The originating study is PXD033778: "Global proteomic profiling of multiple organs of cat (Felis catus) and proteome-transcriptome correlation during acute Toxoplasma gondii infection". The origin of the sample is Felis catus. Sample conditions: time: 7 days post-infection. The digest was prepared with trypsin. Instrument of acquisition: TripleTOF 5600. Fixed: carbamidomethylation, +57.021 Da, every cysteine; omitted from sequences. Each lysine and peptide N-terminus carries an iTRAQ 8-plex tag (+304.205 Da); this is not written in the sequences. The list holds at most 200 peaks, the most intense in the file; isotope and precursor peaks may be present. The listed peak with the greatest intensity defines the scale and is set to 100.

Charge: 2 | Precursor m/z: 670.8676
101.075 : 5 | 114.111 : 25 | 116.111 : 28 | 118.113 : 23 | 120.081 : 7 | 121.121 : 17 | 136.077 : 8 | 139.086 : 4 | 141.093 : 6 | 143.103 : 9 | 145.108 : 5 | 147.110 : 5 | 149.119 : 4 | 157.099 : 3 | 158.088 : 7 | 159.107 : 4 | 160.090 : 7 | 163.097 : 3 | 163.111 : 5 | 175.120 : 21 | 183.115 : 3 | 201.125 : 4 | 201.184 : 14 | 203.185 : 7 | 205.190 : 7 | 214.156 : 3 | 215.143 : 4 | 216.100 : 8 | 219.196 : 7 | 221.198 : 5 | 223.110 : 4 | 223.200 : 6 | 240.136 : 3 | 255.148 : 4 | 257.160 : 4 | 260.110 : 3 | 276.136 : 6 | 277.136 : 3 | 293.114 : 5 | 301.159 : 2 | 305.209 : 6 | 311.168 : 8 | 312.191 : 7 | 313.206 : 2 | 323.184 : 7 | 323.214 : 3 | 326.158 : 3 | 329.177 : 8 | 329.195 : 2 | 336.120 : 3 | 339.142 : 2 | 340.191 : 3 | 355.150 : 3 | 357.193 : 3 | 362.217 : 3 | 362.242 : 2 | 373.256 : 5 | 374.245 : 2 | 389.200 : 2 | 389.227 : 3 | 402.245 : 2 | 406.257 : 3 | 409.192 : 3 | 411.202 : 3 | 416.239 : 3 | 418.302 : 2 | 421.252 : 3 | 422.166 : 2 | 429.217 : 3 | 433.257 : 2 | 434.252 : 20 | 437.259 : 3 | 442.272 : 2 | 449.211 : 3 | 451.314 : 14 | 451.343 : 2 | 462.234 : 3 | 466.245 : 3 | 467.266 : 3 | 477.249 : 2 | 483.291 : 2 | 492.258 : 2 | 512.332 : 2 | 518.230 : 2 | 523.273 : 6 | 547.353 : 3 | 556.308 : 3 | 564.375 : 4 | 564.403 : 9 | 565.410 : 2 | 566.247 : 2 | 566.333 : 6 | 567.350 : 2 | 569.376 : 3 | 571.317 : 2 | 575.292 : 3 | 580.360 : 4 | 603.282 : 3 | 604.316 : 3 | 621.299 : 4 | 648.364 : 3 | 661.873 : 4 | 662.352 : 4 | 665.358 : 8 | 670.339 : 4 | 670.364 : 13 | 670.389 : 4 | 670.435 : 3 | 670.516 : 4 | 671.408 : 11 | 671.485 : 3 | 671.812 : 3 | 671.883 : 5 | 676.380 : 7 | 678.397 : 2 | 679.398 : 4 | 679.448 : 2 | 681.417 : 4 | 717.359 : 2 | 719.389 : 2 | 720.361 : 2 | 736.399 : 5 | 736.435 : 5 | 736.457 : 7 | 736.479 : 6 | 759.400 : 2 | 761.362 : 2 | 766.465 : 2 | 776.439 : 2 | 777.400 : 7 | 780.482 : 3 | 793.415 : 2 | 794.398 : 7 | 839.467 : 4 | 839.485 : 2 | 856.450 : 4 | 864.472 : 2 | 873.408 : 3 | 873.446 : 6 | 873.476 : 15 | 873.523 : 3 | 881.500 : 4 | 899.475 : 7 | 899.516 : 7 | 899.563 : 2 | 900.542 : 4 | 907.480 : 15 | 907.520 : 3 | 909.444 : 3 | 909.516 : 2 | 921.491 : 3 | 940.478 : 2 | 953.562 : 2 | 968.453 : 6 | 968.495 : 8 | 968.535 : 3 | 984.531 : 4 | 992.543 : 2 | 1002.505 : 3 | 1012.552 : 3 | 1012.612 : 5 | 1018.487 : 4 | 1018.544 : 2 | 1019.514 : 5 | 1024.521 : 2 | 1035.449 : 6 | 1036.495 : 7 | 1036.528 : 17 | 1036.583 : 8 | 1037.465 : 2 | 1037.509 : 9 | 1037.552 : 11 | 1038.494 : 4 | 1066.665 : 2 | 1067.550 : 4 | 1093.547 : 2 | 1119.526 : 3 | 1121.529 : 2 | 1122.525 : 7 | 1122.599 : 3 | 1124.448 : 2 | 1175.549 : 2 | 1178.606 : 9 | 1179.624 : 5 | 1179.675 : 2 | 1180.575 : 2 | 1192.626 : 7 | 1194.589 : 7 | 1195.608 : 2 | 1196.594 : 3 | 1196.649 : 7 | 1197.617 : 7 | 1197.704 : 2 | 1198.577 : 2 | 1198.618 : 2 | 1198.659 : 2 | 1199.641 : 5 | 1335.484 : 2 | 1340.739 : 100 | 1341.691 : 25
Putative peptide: EIEYEVVR (confidence 99%)
PTMs: only the fixed ones; Elemental formula: C53[13C]7H97N14[15N]O19; Calculated monoisotopic mass: 1339.7290 Da; Precursor error: -6.3 ppm; Share of listed intensity explained: 20%; Cleavages seen: 6 of 7; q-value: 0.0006; Precursor neutral mass: 1339.721 Da; Residues the ladder does not order: Y4-E5
Assignments:
114.111	tag reporter
116.111	tag reporter
118.113	tag reporter
121.121	tag reporter
136.077	imm(Y)
175.120	y1
257.160	y2-NH3
305.209	intact tag
373.256	y3
406.257	a1
434.252	b1
661.873	precursor-H2O²⁺
662.352	precursor-NH3²⁺
665.358	y5
676.380	b3
794.398	y6
907.480	y7
968.495	b5
1067.550	b6